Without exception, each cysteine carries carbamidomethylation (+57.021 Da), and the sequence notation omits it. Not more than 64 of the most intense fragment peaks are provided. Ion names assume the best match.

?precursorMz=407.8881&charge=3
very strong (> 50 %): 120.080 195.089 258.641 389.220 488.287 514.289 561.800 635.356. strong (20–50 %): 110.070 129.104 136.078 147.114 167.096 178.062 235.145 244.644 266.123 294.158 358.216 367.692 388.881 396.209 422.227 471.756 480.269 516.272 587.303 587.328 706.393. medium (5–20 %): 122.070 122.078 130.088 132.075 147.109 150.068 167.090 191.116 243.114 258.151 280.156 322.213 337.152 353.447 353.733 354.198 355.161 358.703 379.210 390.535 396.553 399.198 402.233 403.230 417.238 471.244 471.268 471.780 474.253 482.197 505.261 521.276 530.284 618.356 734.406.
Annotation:
imm(H): 110.070
imm(F): 120.080
y1-H2O: 129.104
y1-NH3: 130.088
y1: 147.114
a2: 167.090
b2: 195.089
NQ internal: 243.114
y4 2+: 244.644
y2-NH3: 258.151
b5 2+: 258.641
b3: 266.123
b6 2+: 294.158
b7 2+: 367.692
b4: 379.210
y10 3+: 388.881
y3: 389.220
b8 2+: 417.238
y7 2+: 422.227
y4-NH3: 471.268
b9 2+: 474.253
y4: 488.287
y9 2+: 514.289
b5: 516.272
b6: 587.303
y5: 635.356
y6: 706.393
Candidate sequences:
- GHALHAFVNQK [firm, 99%]
Elemental formula: C55H84N18O14; Calculated monoisotopic mass: 1220.6414 Da; Error: +0.8 ppm; Explained intensity: 61%; Bond coverage: 10 of 10; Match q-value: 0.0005

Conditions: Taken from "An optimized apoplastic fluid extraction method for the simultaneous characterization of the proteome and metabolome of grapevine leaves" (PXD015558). Origin (species): Vitis vinifera. Protein cleavage by trypsin. Measured on TripleTOF 6600.